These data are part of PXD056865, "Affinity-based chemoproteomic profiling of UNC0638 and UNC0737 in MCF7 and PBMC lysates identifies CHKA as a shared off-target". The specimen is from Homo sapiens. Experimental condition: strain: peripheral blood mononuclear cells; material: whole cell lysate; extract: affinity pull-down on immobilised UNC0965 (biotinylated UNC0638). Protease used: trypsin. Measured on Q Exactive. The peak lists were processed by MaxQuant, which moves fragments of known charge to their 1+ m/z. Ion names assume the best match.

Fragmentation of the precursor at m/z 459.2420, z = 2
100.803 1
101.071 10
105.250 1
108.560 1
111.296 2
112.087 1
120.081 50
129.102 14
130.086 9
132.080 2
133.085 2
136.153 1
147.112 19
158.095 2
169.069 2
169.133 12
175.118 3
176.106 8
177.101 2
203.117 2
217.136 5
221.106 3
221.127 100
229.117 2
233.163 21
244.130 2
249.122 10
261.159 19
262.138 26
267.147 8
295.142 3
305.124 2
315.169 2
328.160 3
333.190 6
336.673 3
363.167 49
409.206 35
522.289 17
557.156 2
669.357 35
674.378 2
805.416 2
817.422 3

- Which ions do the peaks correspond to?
  221.127 is a(2) | 120.081 is imm. F | 409.206 is y(3) | 669.357 is y(5) | 262.138 is y(2) | 233.163 is internal-FL-CO | 261.159 is internal-FL | 147.112 is y(1) | 522.289 is y(4) | 129.102 is y(1)-H2O | 249.122 is b(2) | 130.086 is y(1)-NH3 | 267.147 is internal-FF-CO | 295.142 is internal-FF | 244.130 is y(2)-H2O

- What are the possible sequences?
  TFFLFDK (prob. 99%)

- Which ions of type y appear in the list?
  y1, y2, y3, y4 and y5.

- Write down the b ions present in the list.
  b2.

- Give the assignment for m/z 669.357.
  The peak at m/z 669.357 is the ion y(5), which here means the last 5 residues (FLFDK), charge 1+.

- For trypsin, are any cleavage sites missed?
  The peptide contains none.